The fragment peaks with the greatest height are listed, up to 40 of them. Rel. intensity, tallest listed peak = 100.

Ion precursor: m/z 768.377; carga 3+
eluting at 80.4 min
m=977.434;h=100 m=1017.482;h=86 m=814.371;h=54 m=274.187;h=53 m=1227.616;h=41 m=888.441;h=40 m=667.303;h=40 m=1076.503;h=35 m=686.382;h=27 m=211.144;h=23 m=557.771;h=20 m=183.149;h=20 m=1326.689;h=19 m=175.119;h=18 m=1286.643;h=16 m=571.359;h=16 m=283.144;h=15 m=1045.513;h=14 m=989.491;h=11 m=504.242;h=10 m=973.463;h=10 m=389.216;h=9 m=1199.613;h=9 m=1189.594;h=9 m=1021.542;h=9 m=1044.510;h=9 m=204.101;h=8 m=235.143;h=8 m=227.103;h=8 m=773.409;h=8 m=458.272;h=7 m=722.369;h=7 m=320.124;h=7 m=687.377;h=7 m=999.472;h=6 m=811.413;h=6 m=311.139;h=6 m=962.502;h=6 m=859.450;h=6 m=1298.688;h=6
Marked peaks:
977.434,y7
1017.482,b9
814.371,y6
274.187,y2
1227.616,b11
888.441,b8
667.303,y5
1076.503,y8
686.382,b6
211.144,internal-PL
557.771,b10^2
183.149,internal-PL-CO
1326.689,b12
175.119,y1
1286.643,y10
571.359,b5
283.144,internal-YF-CO
989.491,a9
504.242,y4
389.216,y3
1189.594,y9
227.103,internal-EP
773.409,b7
458.272,b4
999.472,b9-H2O
311.139,internal-YF
1298.688,a12
Peptide matches:
1) RSTLLDSDEPLVYFYDDVR (0.99)
Modified residues: none; Molecular formula: C103H155N25O35; Calculated mass: 2302.1117 Da; Matched intensity: 87%; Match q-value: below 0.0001; Precursor neutral mass: 2302.109 Da

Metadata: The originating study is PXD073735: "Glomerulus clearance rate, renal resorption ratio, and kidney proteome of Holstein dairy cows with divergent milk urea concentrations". Derived from Bos taurus. Proteins were digested with trypsin. MS/MS acquired on Q Exactive HF.